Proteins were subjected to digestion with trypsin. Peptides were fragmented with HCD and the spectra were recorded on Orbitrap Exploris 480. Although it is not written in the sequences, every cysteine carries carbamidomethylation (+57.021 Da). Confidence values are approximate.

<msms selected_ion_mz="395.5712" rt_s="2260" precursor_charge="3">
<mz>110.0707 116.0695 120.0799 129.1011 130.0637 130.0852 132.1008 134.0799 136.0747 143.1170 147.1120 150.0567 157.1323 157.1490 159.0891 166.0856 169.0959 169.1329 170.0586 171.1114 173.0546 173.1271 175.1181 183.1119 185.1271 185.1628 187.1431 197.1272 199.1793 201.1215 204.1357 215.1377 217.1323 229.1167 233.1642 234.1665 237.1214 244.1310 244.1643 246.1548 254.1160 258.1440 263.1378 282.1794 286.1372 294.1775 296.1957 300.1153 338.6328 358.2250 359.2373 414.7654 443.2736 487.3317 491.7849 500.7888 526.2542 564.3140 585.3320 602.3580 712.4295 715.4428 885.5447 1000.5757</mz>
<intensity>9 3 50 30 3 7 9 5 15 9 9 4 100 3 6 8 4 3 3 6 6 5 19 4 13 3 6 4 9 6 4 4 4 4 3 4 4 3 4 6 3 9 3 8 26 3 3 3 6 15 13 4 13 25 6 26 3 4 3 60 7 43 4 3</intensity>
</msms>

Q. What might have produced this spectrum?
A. AIDGLIDKLAR [secure, 99%]

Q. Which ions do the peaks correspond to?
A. 175.1181 y1+ | 246.1548 y2+ | 359.2373 y3+ | 487.3317 y4+ | 602.3580 y5+ | 715.4428 y6+ | 358.2250 y6++ | 414.7654 y7++ | 885.5447 y8+ | 443.2736 y8++ | 1000.5757 y9+ | 500.7888 y9++ | 185.1271 b2+ | 585.3320 y5-NH3+ | 491.7849 y9-H2O++ | 157.1323 a2+ | 143.1170 int(GL-CO) | 171.1114 int(GL) | 173.0546 int(DG) | 201.1215 int(ID-CO) | 229.1167 int(ID) | 286.1372 int(IDG)